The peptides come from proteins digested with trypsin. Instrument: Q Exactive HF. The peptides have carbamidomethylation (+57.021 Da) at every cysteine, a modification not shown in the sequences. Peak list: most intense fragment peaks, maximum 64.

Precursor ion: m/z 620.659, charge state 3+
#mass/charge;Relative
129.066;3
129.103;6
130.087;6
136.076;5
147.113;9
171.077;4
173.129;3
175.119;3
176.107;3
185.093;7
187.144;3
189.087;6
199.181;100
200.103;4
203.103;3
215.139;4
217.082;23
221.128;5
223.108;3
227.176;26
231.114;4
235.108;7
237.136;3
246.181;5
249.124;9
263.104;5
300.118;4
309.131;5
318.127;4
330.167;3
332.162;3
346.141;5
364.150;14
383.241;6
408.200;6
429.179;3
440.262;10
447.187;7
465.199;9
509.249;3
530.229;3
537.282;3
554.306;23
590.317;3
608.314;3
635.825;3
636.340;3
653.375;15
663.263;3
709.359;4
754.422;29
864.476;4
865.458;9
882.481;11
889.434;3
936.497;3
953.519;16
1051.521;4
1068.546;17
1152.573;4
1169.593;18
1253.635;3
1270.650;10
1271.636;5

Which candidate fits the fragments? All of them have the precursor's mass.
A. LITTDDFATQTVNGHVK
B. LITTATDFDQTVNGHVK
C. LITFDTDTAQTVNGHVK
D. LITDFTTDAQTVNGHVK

D, peptide LITDFTTDAQTVNGHVK.

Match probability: 99%
Fragment assignments:
y1-H2O: 129.10
y1-NH3: 130.09
y1: 147.11
int TT-H2O: 185.09
int IT-CO: 187.14
int TD-CO: 189.09
a2: 199.18
int AQ: 200.10
int TT: 203.10
int IT: 215.14
int TD: 217.08
int FT-CO: 221.13
b2: 227.18
int FT-H2O: 231.11
int DF-CO: 235.11
int HV: 237.14
y2: 246.18
int FT: 249.12
int DF: 263.10
int NGH: 309.13
int ITD: 330.17
int TDF-H2O: 346.14
int TDF: 364.15
y3: 383.24
int VNGH: 408.20
y4: 440.26
int TDFT: 465.20
y5-NH3: 537.28
y5: 554.31
b5: 590.32
y12^2: 635.83
y6: 653.38
y13^2: 709.36
y7: 754.42
y8-H2O: 864.48
y8-NH3: 865.46
y8: 882.48
b8-H2O: 889.43
y9-NH3: 936.50
y9: 953.52
y10-NH3: 1051.52
y10: 1068.55
y11-NH3: 1152.57
y11: 1169.59
y12: 1270.65